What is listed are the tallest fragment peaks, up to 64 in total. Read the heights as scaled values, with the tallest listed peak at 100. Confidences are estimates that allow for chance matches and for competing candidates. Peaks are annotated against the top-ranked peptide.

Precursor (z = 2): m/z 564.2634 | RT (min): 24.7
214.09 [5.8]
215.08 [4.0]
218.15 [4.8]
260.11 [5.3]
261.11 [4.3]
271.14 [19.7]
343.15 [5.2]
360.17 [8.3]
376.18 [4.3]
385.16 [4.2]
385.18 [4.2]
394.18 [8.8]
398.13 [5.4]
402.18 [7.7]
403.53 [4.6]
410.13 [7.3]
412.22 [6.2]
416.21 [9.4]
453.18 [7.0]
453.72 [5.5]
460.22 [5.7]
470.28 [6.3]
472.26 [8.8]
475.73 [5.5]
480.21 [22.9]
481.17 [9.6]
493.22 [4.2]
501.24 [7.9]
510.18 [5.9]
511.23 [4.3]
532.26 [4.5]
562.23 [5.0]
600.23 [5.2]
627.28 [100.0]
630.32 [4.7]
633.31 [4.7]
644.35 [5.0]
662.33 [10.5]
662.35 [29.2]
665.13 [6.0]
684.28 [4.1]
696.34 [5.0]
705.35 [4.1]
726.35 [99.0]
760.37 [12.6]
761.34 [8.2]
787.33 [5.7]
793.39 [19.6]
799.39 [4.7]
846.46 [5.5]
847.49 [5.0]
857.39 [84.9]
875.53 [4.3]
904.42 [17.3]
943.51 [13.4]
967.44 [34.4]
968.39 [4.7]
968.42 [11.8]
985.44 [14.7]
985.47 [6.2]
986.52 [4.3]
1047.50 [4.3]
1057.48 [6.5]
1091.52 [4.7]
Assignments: 218.15 (y2+ +AK) | 480.21 (y4+ +M[Oxidation]D) | 627.28 (y5+ +F) | 726.35 (y6+ +V) | 857.39 (y7+ +M) | 985.44 (y8+ +Q) | 493.22 (y8++) | 271.14 (b3+ +AAQ) | 402.18 (b4+ +M) | 501.24 (b5+ +V) | 416.21 (y4-CH4SO+) | 793.39 (y7-CH4SO+) | 967.44 (y8-H2O+) | 968.42 (y8-NH3+) | 385.16 (b4-NH3+) | 532.26 (precursor-CH4SO++) | 394.18 (VFM[Oxidation] internal) | 410.13 (FM[Oxidation]D internal) | 481.17 (FM[Oxidation]DA internal)
Matches: {"AAQMVFM[Oxidation]DAK": 0.99}
Bond coverage: 6 of 9 | Protein match: aminomethyltransferase (gcvT, A0A0H3CD57) | Taxon: Caulobacter vibrioides | Neutral mass: 1126.512 Da | Residues whose order the peaks leave open: M7-D8, A9-K10

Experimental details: Sample from Caulobacter vibrioides NA1000. Experimental condition: strain: NA1000; medium: PYE. The proteins had been digested by trypsin. The mass spectrometer was timsTOF Pro.